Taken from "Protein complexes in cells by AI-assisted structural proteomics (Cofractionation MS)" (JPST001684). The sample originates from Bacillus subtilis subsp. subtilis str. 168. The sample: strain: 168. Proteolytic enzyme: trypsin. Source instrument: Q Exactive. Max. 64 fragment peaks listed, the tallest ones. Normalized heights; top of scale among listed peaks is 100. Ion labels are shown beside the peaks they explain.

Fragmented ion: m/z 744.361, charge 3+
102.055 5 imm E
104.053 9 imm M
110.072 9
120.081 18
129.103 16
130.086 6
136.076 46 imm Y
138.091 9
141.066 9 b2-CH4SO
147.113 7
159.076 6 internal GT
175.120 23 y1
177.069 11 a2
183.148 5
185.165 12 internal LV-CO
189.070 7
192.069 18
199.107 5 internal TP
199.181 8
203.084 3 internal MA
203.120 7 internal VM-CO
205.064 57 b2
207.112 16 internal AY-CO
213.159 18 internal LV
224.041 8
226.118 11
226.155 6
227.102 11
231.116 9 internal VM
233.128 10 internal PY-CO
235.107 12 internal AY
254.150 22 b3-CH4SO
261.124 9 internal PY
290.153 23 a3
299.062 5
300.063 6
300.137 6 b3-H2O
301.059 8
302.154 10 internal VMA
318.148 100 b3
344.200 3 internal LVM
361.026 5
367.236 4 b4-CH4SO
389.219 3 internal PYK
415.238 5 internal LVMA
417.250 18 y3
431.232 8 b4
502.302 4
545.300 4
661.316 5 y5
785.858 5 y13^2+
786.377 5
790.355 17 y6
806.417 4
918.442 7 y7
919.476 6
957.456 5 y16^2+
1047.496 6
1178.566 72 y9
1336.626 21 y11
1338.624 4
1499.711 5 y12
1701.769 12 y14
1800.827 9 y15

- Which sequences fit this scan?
  M[Oxidation]GLLVMAYGTPYKEEDIER
ID confidence: secure, 99%
Other contenders: -

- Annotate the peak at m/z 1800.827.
  The ion y15 gives the peak at m/z 1800.827; it corresponds to the last 15 residues (VMAYGTPYKEEDIER), charge 1+.